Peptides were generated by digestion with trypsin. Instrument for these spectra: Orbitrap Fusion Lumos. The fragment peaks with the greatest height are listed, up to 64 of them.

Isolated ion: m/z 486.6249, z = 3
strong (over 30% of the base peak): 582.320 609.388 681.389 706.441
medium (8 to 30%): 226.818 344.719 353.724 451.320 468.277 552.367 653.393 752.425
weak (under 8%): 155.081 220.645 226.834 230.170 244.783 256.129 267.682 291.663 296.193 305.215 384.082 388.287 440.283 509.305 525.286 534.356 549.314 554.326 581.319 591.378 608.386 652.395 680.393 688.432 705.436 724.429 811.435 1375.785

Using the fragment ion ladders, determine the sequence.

The precursor appears at m/z 486.6249 with charge 3+; its neutral mass is 1456.853 Da.

From a start of water plus a proton (19.018), the y ions read from the C-terminal end:
y1 451.320: +432.302 = K(+304.21)
y2 552.367: +101.047 = T
y3 609.388: +57.021 = G
y4 706.441: +97.053 = P
Whole peptide (MH+) minus the last y ion: 751.42 = a gap, left open

b series, N-terminal residue first, counted from a proton (1.007):
b1 468.277: +467.270 = Y with the terminal +304.21
b2 582.320: +114.043 = N
b3 681.389: +99.069 = V
b4 752.425: +71.036 = A

(tmtpro)-YNVAPGTK(tmtpro) matches; calculated mass 1456.854 Da.

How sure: 99%
Peak identities: {"internal PG": 155.081, "internal PGT": 256.129, "y2-H2O^2": 267.682, "y3-H2O^2": 296.193, "whole tag": 305.215, "y4-H2O^2": 344.719, "y4^2": 353.724, "a1": 440.283, "y1": 451.320, "b1": 468.277, "y2-H2O": 534.356, "y2": 552.367, "a2": 554.326, "b2": 582.320, "y3-H2O": 591.378, "y3": 609.388, "a3": 653.393, "b3": 681.389, "y4-H2O": 688.432, "y4": 706.441, "a4": 724.429, "b4": 752.425}